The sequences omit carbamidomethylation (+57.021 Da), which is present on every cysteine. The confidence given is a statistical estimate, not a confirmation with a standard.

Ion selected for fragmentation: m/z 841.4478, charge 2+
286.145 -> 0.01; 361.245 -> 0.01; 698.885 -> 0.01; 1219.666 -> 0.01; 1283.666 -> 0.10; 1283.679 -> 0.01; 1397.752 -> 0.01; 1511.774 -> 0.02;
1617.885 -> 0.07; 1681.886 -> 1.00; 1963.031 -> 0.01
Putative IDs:
1. AVDIPHM(+15.99)DIEALK(+86.04)K [35%]
Peak identities:
  361.245 y(2)
  1283.666 y(10)
  698.885 y(11)++
  1511.774 y(12)
  286.145 b(3)
  1219.666 y(10)-CH4SO
  1681.886 p

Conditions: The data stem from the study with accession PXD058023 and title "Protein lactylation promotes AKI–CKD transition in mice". The sample material stems from Mus musculus. Experimental condition: material: kidney. Proteolysis: trypsin. MS instrument: timsTOF Pro. Charge deconvolution was applied to those fragments whose charge was readable.